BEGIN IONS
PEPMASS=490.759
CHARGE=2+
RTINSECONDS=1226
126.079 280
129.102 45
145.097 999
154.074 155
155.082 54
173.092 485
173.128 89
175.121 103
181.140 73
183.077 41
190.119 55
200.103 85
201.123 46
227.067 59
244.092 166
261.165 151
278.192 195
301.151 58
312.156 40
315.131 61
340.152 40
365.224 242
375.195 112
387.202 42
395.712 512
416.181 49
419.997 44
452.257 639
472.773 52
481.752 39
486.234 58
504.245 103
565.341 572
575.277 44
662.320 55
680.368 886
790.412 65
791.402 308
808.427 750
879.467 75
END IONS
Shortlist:
1. TAQDLSSPR[+6.0201] 0.99
Modified residues: a heavy SILAC label on R9; Bonds covered: 8 of 8; Protein match: Probable ATP-dependent RNA helicase DDX20 (DDX20, Q9UHI6); Position in protein: 42-50; Protein's organism: Homo sapiens; Measured neutral mass: 979.503 Da
Peak assignments: 181.140 y1 | 278.192 y2 | 365.224 y3 | 452.257 y4 | 565.341 y5 | 680.368 y6 | 808.427 y7 | 879.467 y8 | 173.092 b2 | 301.151 b3 | 416.181 b4 | 261.165 y2-NH3 | 790.412 y7-H2O | 791.402 y7-NH3 | 395.712 y7-H2O 2+ | 155.082 b2-H2O | 145.097 a2 | 481.752 parent-H2O 2+ | 173.128 internal-LS-CO | 200.103 internal-AQ | 201.123 internal-LS | 244.092 internal-QD | 315.131 internal-AQD

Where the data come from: The sample was prepared from Homo sapiens. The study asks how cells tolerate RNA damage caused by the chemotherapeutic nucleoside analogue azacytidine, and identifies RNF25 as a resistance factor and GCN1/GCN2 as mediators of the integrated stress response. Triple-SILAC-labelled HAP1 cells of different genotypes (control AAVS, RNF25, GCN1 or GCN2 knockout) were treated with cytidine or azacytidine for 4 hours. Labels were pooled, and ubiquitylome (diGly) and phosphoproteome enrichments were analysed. The sample: strain: HAP1; material: cells; dose: 5 µM; time: 4 hours; extract: diGly (ubiquitin remnant) peptide enrichment. Digest: trypsin. Acquisition details: instrument Q Exactive Plus, fragmentation HCD.